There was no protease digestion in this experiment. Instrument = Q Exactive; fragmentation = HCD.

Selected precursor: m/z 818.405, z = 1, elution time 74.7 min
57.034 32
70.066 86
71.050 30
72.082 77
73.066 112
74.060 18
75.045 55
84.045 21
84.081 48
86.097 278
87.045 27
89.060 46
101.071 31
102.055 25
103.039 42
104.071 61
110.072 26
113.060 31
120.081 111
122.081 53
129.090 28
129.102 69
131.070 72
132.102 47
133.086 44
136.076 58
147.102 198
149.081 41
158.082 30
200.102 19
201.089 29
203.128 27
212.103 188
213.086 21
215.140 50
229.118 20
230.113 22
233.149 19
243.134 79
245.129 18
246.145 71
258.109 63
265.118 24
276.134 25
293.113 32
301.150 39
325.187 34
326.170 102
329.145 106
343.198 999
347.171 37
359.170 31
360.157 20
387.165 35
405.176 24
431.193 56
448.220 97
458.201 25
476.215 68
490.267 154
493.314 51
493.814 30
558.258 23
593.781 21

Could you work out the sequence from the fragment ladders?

The precursor appears at m/z 818.405 with charge 1+; its neutral mass is 817.398 Da.

The y ladder begins at 19.018 (water plus a proton) and is read from the C-terminus:
y1 132.102: +113.084 = L/I
y2 246.145: +114.043 = N
y3 343.198: +97.053 = P
y4 490.267: +147.069 = F
Between the last y ion and the whole peptide (MH+): 328.14 = a gap (residues unknown)

b ladder from the N-terminus, baseline proton = 1.007:
b2 201.089: +200.082 = a gap consistent with A + E, or C + P
b3 258.109: +57.020 = G
b4 329.145: +71.036 = A
b5 476.215: +147.070 = F
Last b ion to whole peptide (MH+, less water): 324.18 = a gap (residues unknown)

Result: [200.082 Da]GAFPNL, incomplete where a mass is shown. Leu and Ile weigh the same, so both are written L.

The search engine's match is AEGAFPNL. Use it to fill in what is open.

Gap 200.082 -> AE (200.080)
The whole peptide comes to 817.397 Da, against 817.398 measured.

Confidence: 0.99
Labelled peaks:
m/z 70.066: Imm-P
m/z 84.045: Imm-E-18
m/z 86.097: Imm-L/I
m/z 102.055: Imm-E
m/z 120.081: Imm-F
m/z 132.102: y1
m/z 201.089: b2
m/z 212.103: internal PN
m/z 230.113: a3
m/z 245.129: internal FP
m/z 246.145: y2
m/z 258.109: b3
m/z 276.134: internal GAF
m/z 301.150: a4
m/z 325.187: y3-18
m/z 329.145: b4
m/z 343.198: y3
m/z 359.170: internal FPN
m/z 405.176: internal EGAF
m/z 448.220: a5
m/z 458.201: b5-18
m/z 476.215: b5
m/z 490.267: y4